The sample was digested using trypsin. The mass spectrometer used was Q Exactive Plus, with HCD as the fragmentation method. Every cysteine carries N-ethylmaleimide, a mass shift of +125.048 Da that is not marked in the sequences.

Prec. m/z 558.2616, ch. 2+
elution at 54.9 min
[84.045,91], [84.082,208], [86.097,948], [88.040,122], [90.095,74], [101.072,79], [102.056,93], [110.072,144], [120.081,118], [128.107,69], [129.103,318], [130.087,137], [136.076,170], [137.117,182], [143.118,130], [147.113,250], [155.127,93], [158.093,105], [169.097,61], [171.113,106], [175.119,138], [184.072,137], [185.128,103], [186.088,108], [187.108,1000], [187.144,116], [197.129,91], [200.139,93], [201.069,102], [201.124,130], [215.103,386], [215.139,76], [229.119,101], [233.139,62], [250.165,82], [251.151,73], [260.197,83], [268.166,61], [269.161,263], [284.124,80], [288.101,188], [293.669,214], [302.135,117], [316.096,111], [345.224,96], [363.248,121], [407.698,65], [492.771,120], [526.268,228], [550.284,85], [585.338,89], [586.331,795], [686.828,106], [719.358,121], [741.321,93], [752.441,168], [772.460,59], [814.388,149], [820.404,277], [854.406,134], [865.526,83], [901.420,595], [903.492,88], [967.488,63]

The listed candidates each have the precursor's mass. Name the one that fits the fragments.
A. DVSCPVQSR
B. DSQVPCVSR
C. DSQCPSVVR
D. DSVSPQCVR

The answer is A.

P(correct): 0.98
Peak identities: 187.108 is a2; 586.331 is y5; 901.420 is y7; 215.103 is b2; 293.669 is y5++; 814.388 is y6; 175.119 is y1; 88.040 is a1; 302.135 is b3; 158.093 is y1-NH3; 84.045 is Q-NH3 immonium; 284.124 is b3-H2O; 101.072 is Q immonium; 407.698 is y6++